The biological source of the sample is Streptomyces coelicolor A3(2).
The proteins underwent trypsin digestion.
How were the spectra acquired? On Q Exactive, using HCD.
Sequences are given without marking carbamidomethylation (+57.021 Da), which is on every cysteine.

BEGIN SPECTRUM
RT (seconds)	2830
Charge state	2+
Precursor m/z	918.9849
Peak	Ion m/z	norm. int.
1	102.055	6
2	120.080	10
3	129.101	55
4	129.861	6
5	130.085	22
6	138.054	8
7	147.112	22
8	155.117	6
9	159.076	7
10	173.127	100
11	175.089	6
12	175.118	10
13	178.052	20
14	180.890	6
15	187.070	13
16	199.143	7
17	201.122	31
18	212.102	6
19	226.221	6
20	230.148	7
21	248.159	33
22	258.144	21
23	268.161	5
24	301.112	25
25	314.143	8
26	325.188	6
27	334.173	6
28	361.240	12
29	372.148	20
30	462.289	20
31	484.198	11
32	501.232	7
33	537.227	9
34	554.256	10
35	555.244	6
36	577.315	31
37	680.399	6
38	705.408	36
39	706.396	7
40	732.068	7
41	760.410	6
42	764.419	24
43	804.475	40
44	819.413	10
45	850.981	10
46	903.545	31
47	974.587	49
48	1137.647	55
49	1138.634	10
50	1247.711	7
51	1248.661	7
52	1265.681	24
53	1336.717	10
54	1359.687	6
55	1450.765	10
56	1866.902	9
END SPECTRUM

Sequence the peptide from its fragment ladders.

Charge 2+ and m/z 918.9849 put the neutral mass of the precursor at 1835.955 Da.

y ladder, starting at 19.018 for water plus a proton, read from the C-terminus:
y1 147.112: +128.094 = K
y2 248.159: +101.047 = T
y3 361.240: +113.081 = L/I
y4 462.289: +101.049 = T
y5 577.315: +115.026 = maybe D
y6 705.408: +128.093 = K
y7 804.475: +99.067 = V
y8 903.545: +99.070 = V
y9 974.587: +71.042 = A
y10 1137.647: +163.060 = Y
Last y -> MH+ (whole peptide): 699.32 = a stretch of undetermined residues

b ions: N-terminus first, starting mass one proton (1.007):
b2 201.122: +200.115 = tentatively L/I + S, or T + V, order unknown
b3 258.144: +57.022 = G
b5 501.232: +243.088 = tentatively D + Q, or E + N, or G + W, order unknown

Between the cleavages of b 501.232 and y 1137.647, by the precursor mass: 199.09 = tentatively A + Q, order unknown

So far the sequence reads <200.115>G<243.088><199.09>YAVVK<115.026>TLTK, with masses in place of the unread parts. I and L are not distinguished.

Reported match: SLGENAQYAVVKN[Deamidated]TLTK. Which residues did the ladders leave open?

- SL: calculated 200.116, observed 200.115
- EN: calculated 243.086, observed 243.088
- AQ: calculated 199.096, observed 199.09
- N[Deamidated]: calculated 115.027, observed 115.026
Total: 1835.963 Da calculated, 1835.955 Da from the precursor.

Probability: 0.99
Peak labels:
147.112: y1
248.159: y2
361.240: y3
462.289: y4
577.315: y5
705.408: y6
804.475: y7
903.545: y8
974.587: y9
1137.647: y10
1450.765: y13
201.122: b2
258.144: b3
501.232: b5
129.101: y1-18
130.085: y1-17
1248.661: y11-17
484.198: b5-17
554.256: b6-18
555.244: b6-17
173.127: a2
230.148: a3
159.076: int GE-28
187.070: int GE
199.143: int VV
301.112: int GEN
314.143: int NAQ
334.173: int YAV
372.148: int GENA
102.055: immonium E